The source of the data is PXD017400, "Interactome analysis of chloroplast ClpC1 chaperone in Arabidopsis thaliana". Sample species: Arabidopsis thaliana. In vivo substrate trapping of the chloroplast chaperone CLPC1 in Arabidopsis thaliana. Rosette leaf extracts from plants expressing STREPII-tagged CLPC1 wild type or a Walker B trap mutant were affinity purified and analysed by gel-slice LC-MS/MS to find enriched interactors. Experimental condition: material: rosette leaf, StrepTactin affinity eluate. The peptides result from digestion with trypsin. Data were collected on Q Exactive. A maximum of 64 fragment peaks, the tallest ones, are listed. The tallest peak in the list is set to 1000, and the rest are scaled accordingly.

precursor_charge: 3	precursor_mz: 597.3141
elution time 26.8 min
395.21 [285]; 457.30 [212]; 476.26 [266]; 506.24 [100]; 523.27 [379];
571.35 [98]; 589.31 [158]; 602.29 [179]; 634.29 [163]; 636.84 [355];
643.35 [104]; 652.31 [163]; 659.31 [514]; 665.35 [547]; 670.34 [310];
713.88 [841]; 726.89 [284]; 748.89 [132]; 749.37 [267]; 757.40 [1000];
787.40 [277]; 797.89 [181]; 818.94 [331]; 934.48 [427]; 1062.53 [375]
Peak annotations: 602.29 is y6, 659.31 is y7 +G, 787.40 is y8 +K, 934.48 is y9 +F, 1062.53 is y10 +Q, 636.84 is y12++ +PI, 665.35 is y13++ +G, 713.88 is y14++ +P, 476.26 is y14+++, 757.40 is y15++ +S, 643.35 is b12++, 523.27 is y10-NH3++, 748.89 is y15-NH3++
Proposed peptide: YISPGPIQFKGPGSDAR
Assignment confidence: very high
Alternatives: none
Mods: none | Elemental formula: C81H124N22O24 | Monoisotopic mass: 1788.9159 Da | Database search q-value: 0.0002 | Precursor neutral mass: 1788.920 Da